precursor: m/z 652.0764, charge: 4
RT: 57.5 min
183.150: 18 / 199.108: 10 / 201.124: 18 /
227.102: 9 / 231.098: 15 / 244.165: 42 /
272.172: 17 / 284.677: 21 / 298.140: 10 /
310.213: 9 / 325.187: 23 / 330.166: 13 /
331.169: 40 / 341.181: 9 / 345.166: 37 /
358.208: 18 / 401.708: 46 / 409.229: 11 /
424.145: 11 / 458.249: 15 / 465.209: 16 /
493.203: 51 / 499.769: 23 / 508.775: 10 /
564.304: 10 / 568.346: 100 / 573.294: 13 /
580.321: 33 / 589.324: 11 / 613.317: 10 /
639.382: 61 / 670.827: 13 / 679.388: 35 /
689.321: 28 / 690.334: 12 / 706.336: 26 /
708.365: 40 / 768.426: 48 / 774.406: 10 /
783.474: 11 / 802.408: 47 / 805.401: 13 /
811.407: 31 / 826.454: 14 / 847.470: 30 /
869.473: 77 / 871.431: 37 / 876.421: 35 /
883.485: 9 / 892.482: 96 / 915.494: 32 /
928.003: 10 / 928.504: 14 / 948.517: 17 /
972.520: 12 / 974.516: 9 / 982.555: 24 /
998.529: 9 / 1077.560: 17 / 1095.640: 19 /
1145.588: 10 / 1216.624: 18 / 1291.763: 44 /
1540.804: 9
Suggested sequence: GITHDLAYLSNDDIETPTAM(ox)VGKK - 90%
Molecular formula: C112H181N29O40S
Theoretical neutral mass: 2604.2741 Da
Precursor error: +0.9 ppm
Cleavages seen: 6 of 23
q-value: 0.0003
Protein: Glutaredoxin 2 (Esi_0256_0009, D7FTR2)
Protein's organism: Ectocarpus siliculosus
Neutral mass: 2604.276 Da
Order taken from the database: G1-A7, L9-I14, P17-T18, A19-K24
Peak identities: a3+ at 244.165, b7+ at 708.365, b8+ at 871.431, y8+ at 847.470, y6++ at 325.187, y9+ at 948.517, y10+ at 1077.560, y8-CH4SO+ at 783.474
Probable second peptide in the scan: VAPEEHPVLLTEAPLNPK/3 at m/z 652.03, with y3+ at 358.208, y5+ at 568.346, y6+ at 639.382, y7+ at 768.426, y8+ at 869.473, b9+ at 972.520, y9+ at 982.555, y10+ at 1095.640, y12+ at 1291.763

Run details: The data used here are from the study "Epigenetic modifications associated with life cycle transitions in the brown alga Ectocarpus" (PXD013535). Source organism: Ectocarpus siliculosus. Experimental condition: strain: Ec32; material: histones from isolated nuclei; extract: acid-extracted histones, SDS-PAGE gel band, protease digest. Peptides were generated by digestion with trypsin. Instrument used: Q Exactive HF-X. Fragmentation used: HCD.